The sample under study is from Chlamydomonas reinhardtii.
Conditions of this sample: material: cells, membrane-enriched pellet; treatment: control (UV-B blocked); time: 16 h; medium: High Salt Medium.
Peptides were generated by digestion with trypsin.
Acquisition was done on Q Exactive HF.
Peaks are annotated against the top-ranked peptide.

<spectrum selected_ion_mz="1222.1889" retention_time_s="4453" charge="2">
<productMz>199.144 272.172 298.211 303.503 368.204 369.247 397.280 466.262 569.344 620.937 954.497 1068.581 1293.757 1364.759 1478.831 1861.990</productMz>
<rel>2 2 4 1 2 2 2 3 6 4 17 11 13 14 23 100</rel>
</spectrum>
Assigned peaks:
mz,ion
272.172,y2
569.344,y5
954.497,y9
1293.757,y12
1478.831,y14
1861.990,y18
199.144,b2
298.211,b3
397.280,b4
369.247,int. VVVA
Sequence: VVVVANPANTNALILAENAPSIPR (confidence 90%)
Calculated mass: 2442.3595 Da | Precursor mass error: +1.6 ppm | Intensity explained: 83% | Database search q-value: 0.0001 | Neutral mass: 2442.363 Da | Order taken from the database: A5-N6, P7-T10, N11-A12, A16-A19, P20-I22, P23-R24